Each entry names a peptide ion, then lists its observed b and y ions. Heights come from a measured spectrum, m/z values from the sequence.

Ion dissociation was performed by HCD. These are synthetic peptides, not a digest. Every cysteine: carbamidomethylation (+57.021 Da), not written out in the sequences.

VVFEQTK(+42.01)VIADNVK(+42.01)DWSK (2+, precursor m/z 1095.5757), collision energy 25
147.113 3 y1
199.144 12 b2
234.145 18 y2
346.213 6 b3
420.224 16 y3
475.255 12 b4
535.251 27 y4
603.314 16 b5
704.361 17 b6
705.357 25 y5
794.422 2 y13(2+)
804.425 7 y6
858.452 10 y14(2+)
874.467 33 b7
918.468 19 y7
973.535 41 b8
979.007 2 b16(2+)
996.507 5 y16(2+)
1033.495 41 y8
1086.619 36 b9
1104.532 99 y9
1157.656 10 b10
1217.616 100 y10
1272.683 3 b11
1316.684 57 y11
1485.795 6 b13
1486.790 26 y12
1587.838 21 y13
1715.896 3 y14

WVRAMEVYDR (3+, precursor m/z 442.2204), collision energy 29
175.119 44 y1
227.108 5 y3(2+)
290.146 16 y2
322.671 9 b5(2+)
387.192 2 b6(2+)
453.209 86 y3
513.293 3 b4
520.253 28 y8(2+)
552.278 32 y4
569.787 100 y9(2+)
644.334 11 b5
681.320 11 y5
773.376 36 b6
812.361 1 y6
872.445 2 b7
883.398 6 y7

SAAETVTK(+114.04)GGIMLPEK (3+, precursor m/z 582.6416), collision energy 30
147.113 18 y1
159.076 65 b2
230.114 20 b3
276.155 5 y2
359.156 8 b4
373.208 100 y3
460.204 3 b5
486.292 19 y4
543.802 15 y9(2+)
559.272 3 b6
594.326 29 y10(2+)
617.333 28 y5
643.860 8 y11(2+)
694.384 13 y12(2+)
730.417 8 y6
758.906 5 y13(2+)
787.438 23 y7
794.424 12 y14(2+)
844.460 52 y8
902.458 5 b8
1086.598 11 y9
1187.645 15 y10
1286.714 2 y11

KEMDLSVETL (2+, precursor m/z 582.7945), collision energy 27
132.102 34 y1
233.150 75 y2
258.145 3 b2
362.192 9 y3
389.185 5 b3
402.202 2 b7(2+)
461.261 2 y4
466.723 9 b8(2+)
504.212 7 b4
517.247 12 b9(2+)
548.293 2 y5
617.296 20 b5
704.328 23 b6
803.397 53 b7
932.439 100 b8
1033.487 38 b9

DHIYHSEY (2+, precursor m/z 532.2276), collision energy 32
182.081 18 y1
253.093 100 b2
333.653 36 b5(2+)
366.177 39 b3
377.169 26 b6(2+)
398.156 2 y3
441.691 19 b7(2+)
474.714 8 y7(2+)
529.241 21 b4
535.215 14 y4
666.299 10 b5
698.278 8 y5
753.331 4 b6
811.362 9 y6
882.374 2 b7

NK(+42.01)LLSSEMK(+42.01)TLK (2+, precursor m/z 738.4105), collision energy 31
147.113 9 y1
260.197 3 y2
285.156 100 b2
361.245 7 y3
396.220 1 y6(2+)
398.240 47 b3
511.324 6 b4
531.350 8 y4
662.391 9 y5
791.433 6 y6
878.465 18 y7
965.497 58 y8
1078.581 61 y9
1191.665 53 y10

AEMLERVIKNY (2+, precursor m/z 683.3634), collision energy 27
182.081 28 y1
201.087 48 b2
296.124 55 y2
332.127 24 b3
365.681 3 b6(2+)
415.215 2 b7(2+)
424.219 51 y3
445.212 4 b4
471.758 1 b8(2+)
517.803 6 y8(2+)
535.805 9 b9(2+)
537.303 8 y4
574.254 2 b5
583.324 36 y9(2+)
592.826 100 b10(2+)
636.372 2 y5
647.845 12 y10(2+)
730.355 15 b6
792.473 10 y6
829.424 28 b7
921.515 22 y7
942.508 86 b8
1034.599 20 y8
1070.603 81 b9
1165.640 20 y9
1184.646 2 b10

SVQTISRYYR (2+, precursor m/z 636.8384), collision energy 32
175.119 100 y1
187.108 50 b2
315.166 28 b3
338.182 12 y2
372.693 3 y5(2+)
386.719 3 b7(2+)
416.214 21 b4
429.235 9 y6(2+)
479.759 14 y7(2+)
501.246 22 y3
529.298 3 b5
543.788 46 y8(2+)
549.783 2 b9(2+)
593.322 11 y9(2+)
616.330 10 b6
657.347 4 y4
744.379 11 y5
772.431 15 b7
857.463 8 y6
935.495 10 b8
958.510 12 y7
1086.569 10 y8
1098.558 41 b9